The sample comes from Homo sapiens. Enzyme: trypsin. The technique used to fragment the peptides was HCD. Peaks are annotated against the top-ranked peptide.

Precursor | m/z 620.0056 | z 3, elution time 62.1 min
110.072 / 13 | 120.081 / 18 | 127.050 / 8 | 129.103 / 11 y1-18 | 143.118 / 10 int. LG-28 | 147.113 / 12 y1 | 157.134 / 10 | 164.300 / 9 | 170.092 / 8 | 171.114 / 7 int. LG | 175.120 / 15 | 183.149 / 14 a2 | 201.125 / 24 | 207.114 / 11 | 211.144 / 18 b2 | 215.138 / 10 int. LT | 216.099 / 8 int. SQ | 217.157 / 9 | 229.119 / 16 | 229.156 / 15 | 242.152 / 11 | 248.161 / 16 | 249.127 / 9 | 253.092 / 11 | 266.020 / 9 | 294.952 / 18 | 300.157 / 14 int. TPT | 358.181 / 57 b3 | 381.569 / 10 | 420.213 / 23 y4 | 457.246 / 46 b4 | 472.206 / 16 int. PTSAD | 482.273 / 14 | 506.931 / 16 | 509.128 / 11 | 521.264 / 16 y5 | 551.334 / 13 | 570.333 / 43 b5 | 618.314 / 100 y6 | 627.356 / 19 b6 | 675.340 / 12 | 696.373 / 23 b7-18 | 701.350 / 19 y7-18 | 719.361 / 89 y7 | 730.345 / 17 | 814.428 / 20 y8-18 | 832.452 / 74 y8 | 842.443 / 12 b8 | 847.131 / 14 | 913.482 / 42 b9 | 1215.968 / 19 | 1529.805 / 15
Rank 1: PLM(ox)VLGSQALLTPTSADK
Chance of being right: 0.99
Modifications: oxidation on M3 | Calculated mass: 1856.9918 Da | Precursor mass error: +1.7 ppm | Cleavages seen: 13 of 17 | From protein: 2-hydroxyacyl-CoA lyase 2 (ILVBL, A1L0T0) | Position in protein: 286-303 | Taxon: Homo sapiens | Precursor neutral mass: 1856.995 Da | Stretches of unproven order: P1-L2, S7-Q8, S15-D17